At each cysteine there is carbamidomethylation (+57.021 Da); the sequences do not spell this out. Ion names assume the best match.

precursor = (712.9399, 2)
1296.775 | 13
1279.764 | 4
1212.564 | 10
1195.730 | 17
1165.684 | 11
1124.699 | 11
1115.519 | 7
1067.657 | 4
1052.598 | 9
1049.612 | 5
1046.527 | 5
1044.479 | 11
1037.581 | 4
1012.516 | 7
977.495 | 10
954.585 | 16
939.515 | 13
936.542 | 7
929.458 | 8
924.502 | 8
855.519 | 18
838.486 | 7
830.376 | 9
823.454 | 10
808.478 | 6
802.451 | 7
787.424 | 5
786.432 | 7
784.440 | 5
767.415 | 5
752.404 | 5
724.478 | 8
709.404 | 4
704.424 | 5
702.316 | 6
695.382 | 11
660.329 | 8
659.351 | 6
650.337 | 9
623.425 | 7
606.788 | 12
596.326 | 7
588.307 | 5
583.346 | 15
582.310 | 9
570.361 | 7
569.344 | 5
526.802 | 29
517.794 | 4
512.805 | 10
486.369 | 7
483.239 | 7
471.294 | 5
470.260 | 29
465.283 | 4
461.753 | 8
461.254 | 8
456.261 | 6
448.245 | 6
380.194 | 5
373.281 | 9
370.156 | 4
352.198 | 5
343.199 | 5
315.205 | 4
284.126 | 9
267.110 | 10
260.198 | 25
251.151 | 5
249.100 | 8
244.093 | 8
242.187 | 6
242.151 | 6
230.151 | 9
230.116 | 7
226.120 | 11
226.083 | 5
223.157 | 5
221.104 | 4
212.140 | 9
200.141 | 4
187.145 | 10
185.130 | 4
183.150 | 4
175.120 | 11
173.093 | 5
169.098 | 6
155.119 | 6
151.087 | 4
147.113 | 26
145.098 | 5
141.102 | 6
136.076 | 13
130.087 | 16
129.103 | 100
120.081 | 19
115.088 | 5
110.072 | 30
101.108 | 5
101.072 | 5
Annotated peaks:
a_1	101.108
immonium H	110.072
y_1-H2O	129.103
y_1-NH3	130.087
int TA-CO	145.098
y_1	147.113
int TA	173.093
b_2-H2O	212.140
int HL-CO	223.157
int TAG	230.116
b_2	230.151
int AGL	242.151
y_2-H2O	242.187
int HL	251.151
y_2	260.198
int TAGL	343.199
int THL	352.198
int MTH	370.156
y_3	373.281
b_9-H2O^2	461.254
b_9-NH3^2	461.753
int THLI	465.283
b_9^2	470.260
b_5	471.294
int MTHL	483.239
y_4	486.369
b_10-H2O^2	517.794
b_10^2	526.802
b_6	570.361
b_11^2	583.346
y_5	623.425
precursor-NH3^2	704.424
y_6	724.478
b_8-H2O	784.440
b_8	802.451
y_7-NH3	838.486
y_7	855.519
b_9	939.515
y_8	954.585
b_10	1052.598
y_9	1067.657
y_10	1124.699
b_11	1165.684
y_11	1195.730
y_12-NH3	1279.764
y_12	1296.775
Best candidate: KTAGLVMTHLILK
Posterior probability: 0.99
Monoisotopic mass: 1423.8585 Da
Mass error: +4.7 ppm
Share of listed intensity explained: 59%
Taxon: Homo sapiens
Observed mass: 1423.865 Da
Order not fixed by the main ion series: none

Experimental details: Organism of origin: Homo sapiens. The proteins underwent trypsin digestion. The peptide ions were fragmented by HCD.